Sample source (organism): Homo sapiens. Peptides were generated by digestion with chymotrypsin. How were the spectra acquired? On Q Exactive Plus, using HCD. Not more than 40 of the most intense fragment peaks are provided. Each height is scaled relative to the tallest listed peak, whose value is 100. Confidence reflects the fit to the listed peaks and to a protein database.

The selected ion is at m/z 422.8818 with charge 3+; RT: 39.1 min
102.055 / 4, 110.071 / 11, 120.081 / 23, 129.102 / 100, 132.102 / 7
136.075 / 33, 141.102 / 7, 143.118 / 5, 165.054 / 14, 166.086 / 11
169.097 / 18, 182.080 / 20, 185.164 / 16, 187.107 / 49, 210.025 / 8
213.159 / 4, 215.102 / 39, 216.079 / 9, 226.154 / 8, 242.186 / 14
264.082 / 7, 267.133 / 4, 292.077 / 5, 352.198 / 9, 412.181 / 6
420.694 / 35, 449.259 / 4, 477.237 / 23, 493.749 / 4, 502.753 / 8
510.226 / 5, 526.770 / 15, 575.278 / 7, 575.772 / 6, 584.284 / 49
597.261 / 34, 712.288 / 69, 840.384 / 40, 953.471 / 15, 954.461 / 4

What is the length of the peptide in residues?
A total of 11 residues.

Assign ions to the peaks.
136.075 -> Imm-Y | 182.080 -> y1 | 185.164 -> VL-CO internal | 187.107 -> a2 | 213.159 -> VL internal | 215.102 -> b2 | 242.186 -> LK internal | 412.181 -> y7-NH3++ | 420.694 -> y7++ | 477.237 -> y8++ | 510.226 -> y4 | 526.770 -> y9++ | 575.278 -> y10-H2O++ | 575.772 -> y10-NH3++ | 584.284 -> y10++ | 597.261 -> y5 | 712.288 -> y6 | 840.384 -> y7 | 953.471 -> y8

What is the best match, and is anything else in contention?
  VDVLKDSGRDY - 99%

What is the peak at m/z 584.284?
At m/z 584.284: y10++, corresponding to the last 10 residues (DVLKDSGRDY), charge 2+.

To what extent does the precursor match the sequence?
m/z (calc) = 422.8823; error = -1.3 ppm.

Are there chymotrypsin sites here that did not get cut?
Missed sites: 1, after L4.